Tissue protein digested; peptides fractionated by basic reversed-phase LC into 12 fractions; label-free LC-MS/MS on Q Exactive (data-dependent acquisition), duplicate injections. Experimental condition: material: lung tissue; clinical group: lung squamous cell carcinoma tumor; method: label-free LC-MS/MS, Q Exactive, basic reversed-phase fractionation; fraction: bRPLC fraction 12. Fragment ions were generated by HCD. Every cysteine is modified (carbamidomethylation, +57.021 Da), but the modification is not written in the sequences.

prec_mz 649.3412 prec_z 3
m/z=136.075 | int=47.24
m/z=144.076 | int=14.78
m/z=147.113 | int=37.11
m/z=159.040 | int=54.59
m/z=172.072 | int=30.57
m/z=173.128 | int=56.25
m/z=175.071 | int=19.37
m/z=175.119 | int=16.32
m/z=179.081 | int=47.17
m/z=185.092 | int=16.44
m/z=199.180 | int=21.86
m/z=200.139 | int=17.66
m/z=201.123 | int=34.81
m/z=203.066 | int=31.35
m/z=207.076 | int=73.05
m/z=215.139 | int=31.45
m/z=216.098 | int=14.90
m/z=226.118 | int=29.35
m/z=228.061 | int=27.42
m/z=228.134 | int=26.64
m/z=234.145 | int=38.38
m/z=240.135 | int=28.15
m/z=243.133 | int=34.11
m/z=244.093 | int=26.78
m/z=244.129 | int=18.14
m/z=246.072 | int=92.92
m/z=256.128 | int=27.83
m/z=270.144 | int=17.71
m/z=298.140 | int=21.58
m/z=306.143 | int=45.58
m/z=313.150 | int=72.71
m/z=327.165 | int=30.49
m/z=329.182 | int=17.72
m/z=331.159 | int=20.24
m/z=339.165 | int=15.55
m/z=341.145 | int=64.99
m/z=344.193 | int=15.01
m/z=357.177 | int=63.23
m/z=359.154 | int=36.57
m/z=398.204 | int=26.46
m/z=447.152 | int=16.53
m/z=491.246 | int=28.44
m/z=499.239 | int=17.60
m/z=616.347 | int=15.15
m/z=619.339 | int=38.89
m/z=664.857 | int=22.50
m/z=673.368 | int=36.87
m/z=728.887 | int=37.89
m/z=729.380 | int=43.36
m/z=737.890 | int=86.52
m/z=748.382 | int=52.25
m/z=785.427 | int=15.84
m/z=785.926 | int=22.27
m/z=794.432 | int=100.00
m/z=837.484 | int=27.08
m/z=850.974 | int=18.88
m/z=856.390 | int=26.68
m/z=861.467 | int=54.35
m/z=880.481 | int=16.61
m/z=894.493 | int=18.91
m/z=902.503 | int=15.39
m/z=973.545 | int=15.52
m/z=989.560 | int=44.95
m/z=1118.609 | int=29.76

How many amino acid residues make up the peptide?
Length: 16 residues.

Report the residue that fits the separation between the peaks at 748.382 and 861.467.
For a gap of 113.085, the match is leucine or isoleucine (L/I), with residue mass 113.084.

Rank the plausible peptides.
[Carbamyl]-DSLLENLEKIEKEQSK (99%)

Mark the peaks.
147.113 (y1+), 159.040 (b1+), 173.128 (internal SL-CO), 200.139 (internal NL-CO), 201.123 (internal SL), 215.139 (internal LE-CO), 216.098 (internal QS), 228.061 (b2-H2O+), 228.134 (internal NL), 234.145 (y2+), 243.133 (internal LE), 244.093 (internal EN), 246.072 (b2+), 331.159 (a3+), 339.165 (internal LEN-H2O), 341.145 (b3-H2O+), 344.193 (y3-H2O+), 357.177 (internal LEN), 359.154 (b3+), 491.246 (y4+), 616.347 (y10++), 619.339 (y5+), 664.857 (y11-NH3++), 673.368 (y11++), 728.887 (y12-H2O++), 729.380 (y12-NH3++), 737.890 (y12++), 748.382 (y6+), 785.427 (y13-H2O++), 785.926 (y13-NH3++), 794.432 (y13++), 850.974 (y14++), 861.467 (y7+), 894.493 (y15++), 989.560 (y8+), 1118.609 (y9+)

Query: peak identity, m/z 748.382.
That peak, m/z 748.382, is y6+: the last 6 residues (EKEQSK), charge 1+.